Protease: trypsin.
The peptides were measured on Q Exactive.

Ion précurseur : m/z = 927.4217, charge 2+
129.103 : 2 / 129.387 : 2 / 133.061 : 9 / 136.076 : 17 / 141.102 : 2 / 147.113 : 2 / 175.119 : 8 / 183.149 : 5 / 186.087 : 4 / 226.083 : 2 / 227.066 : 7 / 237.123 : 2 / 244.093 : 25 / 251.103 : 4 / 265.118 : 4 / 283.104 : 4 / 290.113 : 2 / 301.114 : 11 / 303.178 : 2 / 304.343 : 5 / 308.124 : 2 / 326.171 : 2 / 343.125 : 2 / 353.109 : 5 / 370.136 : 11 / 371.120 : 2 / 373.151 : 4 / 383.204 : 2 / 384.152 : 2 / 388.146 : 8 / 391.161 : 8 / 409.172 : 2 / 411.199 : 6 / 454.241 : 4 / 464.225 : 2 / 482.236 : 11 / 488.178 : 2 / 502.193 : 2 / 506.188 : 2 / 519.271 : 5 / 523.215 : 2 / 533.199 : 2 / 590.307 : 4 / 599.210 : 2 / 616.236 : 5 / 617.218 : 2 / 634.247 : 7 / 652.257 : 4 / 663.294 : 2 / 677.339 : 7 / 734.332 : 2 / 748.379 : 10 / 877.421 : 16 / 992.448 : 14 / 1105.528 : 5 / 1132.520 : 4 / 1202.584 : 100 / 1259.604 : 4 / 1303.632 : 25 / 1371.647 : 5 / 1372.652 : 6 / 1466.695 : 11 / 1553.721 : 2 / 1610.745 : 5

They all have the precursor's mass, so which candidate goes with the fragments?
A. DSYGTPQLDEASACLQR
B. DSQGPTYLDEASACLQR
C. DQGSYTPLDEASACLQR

C - DQGSYTPLDEASACLQR.

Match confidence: confident, 99%
Ion assignments:
m/z 136.076: immonium Y
m/z 175.119: y1
m/z 186.087: int(QG)
m/z 226.083: b2-H2O
m/z 227.066: b2-NH3
m/z 237.123: int(YT-CO)
m/z 244.093: b2
m/z 251.103: int(SY)
m/z 265.118: int(YT)
m/z 283.104: b3-H2O
m/z 290.113: int(GSY-H2O)
m/z 301.114: b3
m/z 303.178: y2
m/z 308.124: int(GSY)
m/z 326.171: int(PLD)
m/z 370.136: b4-H2O
m/z 371.120: b4-NH3
m/z 388.146: b4
m/z 409.172: int(GSYT)
m/z 519.271: y4
m/z 533.199: b5-H2O
m/z 590.307: y5
m/z 634.247: b6-H2O
m/z 652.257: b6
m/z 677.339: y6
m/z 748.379: y7
m/z 877.421: y8
m/z 992.448: y9
m/z 1105.528: y10
m/z 1202.584: y11
m/z 1303.632: y12
m/z 1466.695: y13
m/z 1553.721: y14
m/z 1610.745: y15